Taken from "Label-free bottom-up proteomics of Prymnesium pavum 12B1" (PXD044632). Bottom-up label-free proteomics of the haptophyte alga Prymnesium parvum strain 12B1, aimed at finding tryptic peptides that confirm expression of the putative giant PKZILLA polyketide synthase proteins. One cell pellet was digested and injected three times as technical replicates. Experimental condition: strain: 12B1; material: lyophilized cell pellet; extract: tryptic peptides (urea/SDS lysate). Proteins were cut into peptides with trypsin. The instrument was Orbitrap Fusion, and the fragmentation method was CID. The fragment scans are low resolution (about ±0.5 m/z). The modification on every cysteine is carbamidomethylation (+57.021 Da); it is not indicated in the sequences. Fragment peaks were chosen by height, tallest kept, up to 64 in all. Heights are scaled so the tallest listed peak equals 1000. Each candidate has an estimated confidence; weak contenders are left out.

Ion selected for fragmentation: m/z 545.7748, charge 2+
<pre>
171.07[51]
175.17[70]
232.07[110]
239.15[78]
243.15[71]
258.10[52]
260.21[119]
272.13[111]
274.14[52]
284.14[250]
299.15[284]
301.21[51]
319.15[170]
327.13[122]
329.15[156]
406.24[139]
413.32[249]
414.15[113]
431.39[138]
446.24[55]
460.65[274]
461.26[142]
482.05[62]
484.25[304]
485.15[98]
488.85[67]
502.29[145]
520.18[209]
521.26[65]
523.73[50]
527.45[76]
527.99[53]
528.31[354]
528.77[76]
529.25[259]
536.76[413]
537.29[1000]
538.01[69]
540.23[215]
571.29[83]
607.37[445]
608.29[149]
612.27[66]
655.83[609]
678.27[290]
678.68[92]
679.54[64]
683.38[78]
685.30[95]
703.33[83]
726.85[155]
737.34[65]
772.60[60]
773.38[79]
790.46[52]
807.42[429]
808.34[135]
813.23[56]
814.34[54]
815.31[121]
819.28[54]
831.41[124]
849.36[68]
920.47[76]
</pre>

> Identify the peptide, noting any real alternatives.
GLIEASNSSGR - near certain

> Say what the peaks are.
171.07 → b2
175.17 → y1
232.07 → y2
284.14 → b3
301.21 → y3-18
319.15 → y3
406.24 → y4
413.32 → b4
460.65 → y9^2+
484.25 → b5
485.15 → b5 iso1
520.18 → y5
521.26 → y5 iso1
536.76 → precursor-18^2+
571.29 → b6
607.37 → y6
608.29 → y6 iso1
678.27 → y7
685.30 → b7
807.42 → y8
808.34 → y8 iso1
831.41 → a9
920.47 → y9

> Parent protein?
Serine/threonine-protein phosphatase (AB1Y20_015280, A0AB34K029), residues 666 to 676.